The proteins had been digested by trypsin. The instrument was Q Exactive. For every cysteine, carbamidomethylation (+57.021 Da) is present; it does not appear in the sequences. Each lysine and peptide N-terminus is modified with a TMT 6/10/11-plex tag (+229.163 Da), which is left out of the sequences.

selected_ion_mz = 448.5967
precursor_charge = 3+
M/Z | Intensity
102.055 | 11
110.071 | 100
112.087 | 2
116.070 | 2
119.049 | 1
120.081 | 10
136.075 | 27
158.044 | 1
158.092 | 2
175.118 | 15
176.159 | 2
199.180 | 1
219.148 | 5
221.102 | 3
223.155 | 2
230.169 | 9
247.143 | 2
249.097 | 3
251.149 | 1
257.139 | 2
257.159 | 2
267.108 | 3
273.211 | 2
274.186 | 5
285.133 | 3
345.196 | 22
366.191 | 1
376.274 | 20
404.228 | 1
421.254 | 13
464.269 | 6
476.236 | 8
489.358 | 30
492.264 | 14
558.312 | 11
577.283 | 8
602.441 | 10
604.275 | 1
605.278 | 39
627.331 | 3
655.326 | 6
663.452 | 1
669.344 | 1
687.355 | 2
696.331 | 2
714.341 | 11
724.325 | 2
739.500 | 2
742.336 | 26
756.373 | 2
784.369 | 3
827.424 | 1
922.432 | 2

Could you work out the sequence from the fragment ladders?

Precursor neutral mass is 1342.768 Da (m/z 448.5967, charge state 3+).

y ions, from the C-terminus, starting at water plus a proton (19.018):
y1 376.274: +357.256 = K(+229.16)
y2 489.358: +113.084 = L/I
y3 602.441: +113.083 = L/I
y4 739.500: +137.059 = H
The whole peptide (MH+) lies 604.28 above the last y ion, matching unidentified residues

The b ions, taken from the N-terminus, build up from a proton (1.007):
b1 345.196: +344.189 = D with the terminal +229.16
b2 476.236: +131.040 = M
b3 605.278: +129.042 = E
b4 742.336: +137.058 = H
From the final b ion to the whole peptide (MH+ minus water): 583.43 = unidentified residues

DMEHLLK is the matched peptide, and its calculated mass is 1342.768 Da. Note that the steps do not separate L from I.

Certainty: very high, 99%
Fragment ions:
mz,ion
102.055,Imm-E
110.071,Imm-H
223.155,internal-HL-CO
230.169,tag ion
249.097,internal-EH-H2O
251.149,internal-HL
267.108,internal-EH
345.196,b(1)
376.274,y(1)
476.236,b(2)
489.358,y(2)
577.283,a(3)
602.441,y(3)
605.278,b(3)
714.341,a(4)
724.325,b(4)-H2O
739.500,y(4)
742.336,b(4)